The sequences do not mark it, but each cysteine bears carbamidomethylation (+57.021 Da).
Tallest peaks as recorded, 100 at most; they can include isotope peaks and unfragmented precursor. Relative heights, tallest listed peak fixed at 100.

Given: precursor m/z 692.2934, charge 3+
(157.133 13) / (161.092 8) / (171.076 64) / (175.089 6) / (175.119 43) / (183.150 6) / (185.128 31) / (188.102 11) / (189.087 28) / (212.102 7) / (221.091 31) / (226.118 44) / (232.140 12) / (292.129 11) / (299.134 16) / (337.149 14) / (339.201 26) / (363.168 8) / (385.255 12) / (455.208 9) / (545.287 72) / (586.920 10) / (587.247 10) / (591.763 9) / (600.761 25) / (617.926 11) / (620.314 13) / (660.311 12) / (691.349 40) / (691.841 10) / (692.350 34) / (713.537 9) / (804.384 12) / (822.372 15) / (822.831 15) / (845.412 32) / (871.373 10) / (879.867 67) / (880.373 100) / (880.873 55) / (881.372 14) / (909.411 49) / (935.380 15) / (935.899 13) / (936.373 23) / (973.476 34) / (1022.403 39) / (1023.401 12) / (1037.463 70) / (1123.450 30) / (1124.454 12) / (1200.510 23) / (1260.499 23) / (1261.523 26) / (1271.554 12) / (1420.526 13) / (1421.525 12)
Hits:
  STQPQLCHTSCDDCPIR (confidence 99%)
Formula: C81H131N27O31S3; Explained intensity: 50%; Protein: Transcriptional activator protein FnrL (fnrL, Q5LMN2); Location: 2-18; Precursor neutral mass: 2073.858 Da
Identified fragments:
161.092,a2
171.076,b2-H2O
175.119,y1
189.087,b2
299.134,b3-H2O
339.201,internal PQL
385.255,y3
545.287,y4
660.311,y5
822.831,y13-NH3²⁺
879.867,y14²⁺
880.373,y14²⁺ isotope
880.873,y14²⁺ 2nd isotope
881.372,y14²⁺ 3rd isotope
935.380,y7
1022.403,y8
1023.401,y8 isotope
1123.450,y9
1124.454,y9 isotope
1260.499,y10
1420.526,y11
1421.525,y11 isotope

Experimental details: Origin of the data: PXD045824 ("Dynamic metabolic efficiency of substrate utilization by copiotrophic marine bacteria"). Species in the dataset: Alteromonas macleodii and Ruegeria pomeroyi DSS-3. Sample details: strain: DSS-3; material: cells; medium: acetate. Peptides were generated by digestion with trypsin. What were the spectra measured on? Orbitrap Fusion.